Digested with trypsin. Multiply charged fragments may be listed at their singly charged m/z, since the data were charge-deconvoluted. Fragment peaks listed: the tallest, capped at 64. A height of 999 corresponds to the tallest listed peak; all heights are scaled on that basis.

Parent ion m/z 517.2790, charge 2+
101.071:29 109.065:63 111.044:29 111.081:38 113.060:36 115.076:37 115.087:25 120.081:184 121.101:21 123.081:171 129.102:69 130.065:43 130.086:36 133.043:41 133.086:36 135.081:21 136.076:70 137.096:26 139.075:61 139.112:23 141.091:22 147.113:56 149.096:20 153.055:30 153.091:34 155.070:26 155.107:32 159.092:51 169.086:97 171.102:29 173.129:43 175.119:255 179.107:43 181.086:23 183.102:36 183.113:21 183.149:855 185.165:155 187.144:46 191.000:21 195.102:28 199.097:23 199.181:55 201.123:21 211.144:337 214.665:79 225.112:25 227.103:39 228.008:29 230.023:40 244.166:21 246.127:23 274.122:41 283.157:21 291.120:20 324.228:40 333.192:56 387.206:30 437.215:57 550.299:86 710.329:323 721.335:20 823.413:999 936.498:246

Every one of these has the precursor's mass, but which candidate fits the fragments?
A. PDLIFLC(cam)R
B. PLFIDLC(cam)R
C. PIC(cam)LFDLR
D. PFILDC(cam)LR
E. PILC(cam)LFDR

Answer E: PILC(cam)LFDR. How many b and y ions does each candidate match? 2 for A, 4 for B, 5 for C, 2 for D and 8 for E.

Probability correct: 0.99
Peak annotations: 120.08 -> Imm-F; 133.04 -> Imm-C(cam); 175.12 -> y(1); 183.15 -> a(2); 211.14 -> b(2); 246.13 -> int(LC(cam)-CO); 274.12 -> int(LC(cam)); 324.23 -> b(3); 387.21 -> int(ILC(cam)); 437.22 -> y(3); 550.30 -> y(4); 710.33 -> y(5); 823.41 -> y(6); 936.50 -> y(7)